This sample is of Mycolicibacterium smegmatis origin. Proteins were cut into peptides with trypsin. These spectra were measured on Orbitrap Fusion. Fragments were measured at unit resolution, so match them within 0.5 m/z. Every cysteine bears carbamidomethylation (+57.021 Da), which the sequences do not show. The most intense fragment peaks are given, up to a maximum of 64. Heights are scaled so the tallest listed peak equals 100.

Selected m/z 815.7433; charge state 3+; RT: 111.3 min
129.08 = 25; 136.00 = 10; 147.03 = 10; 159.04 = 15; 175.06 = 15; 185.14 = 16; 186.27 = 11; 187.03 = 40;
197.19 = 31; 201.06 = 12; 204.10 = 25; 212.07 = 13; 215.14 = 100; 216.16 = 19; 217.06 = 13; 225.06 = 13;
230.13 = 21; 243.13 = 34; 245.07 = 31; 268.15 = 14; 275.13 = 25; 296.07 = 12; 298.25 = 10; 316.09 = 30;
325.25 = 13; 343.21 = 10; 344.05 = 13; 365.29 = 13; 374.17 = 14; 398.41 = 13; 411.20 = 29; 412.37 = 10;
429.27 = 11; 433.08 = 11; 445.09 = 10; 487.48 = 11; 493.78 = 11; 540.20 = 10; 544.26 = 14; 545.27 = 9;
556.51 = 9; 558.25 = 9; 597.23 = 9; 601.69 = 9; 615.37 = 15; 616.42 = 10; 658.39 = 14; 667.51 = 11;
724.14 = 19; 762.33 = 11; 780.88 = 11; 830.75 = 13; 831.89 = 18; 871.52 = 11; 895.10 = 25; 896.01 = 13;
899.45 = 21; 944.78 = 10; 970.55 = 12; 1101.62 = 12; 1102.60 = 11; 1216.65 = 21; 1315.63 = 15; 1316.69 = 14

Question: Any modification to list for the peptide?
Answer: Modifications to report: none.

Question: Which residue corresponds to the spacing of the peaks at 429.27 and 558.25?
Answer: Gap of 128.98 observed, consistent with residue mass 129.04 for glutamate (E).

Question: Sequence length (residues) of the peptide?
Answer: Number of residues: 24.

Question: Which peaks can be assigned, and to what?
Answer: 129.08 y1-18 | 147.03 y1 | 187.03 y2-17 | 204.10 y2 | 215.14 a2 | 225.06 b2-18 | 243.13 b2 | 275.13 y3 | 296.07 b3-18 | 374.17 y4 | 411.20 b4-18 | 412.37 b4-18 13C | 429.27 b4 | 540.20 b5-18 | 544.26 y6 | 558.25 b5 | 597.23 y18^3 or y7-18 | 615.37 y7 | 658.39 y13^2 | 724.14 y14^2 | 762.33 y8 | 780.88 y15^2 | 830.75 y16^2 | 895.10 y18^2 | 899.45 y9 | 944.78 y19^2 | 970.55 y10 | 1101.62 y11 | 1216.65 y12 | 1315.63 y13 | 1316.69 y13 13C

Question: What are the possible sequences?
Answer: EIADEVGATLMVDMAHFAGLVAGK - almost certain

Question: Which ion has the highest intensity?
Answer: The signal at m/z 215.14 corresponds to a2, namely the first 2 residues (EI), charge 1+, minus CO.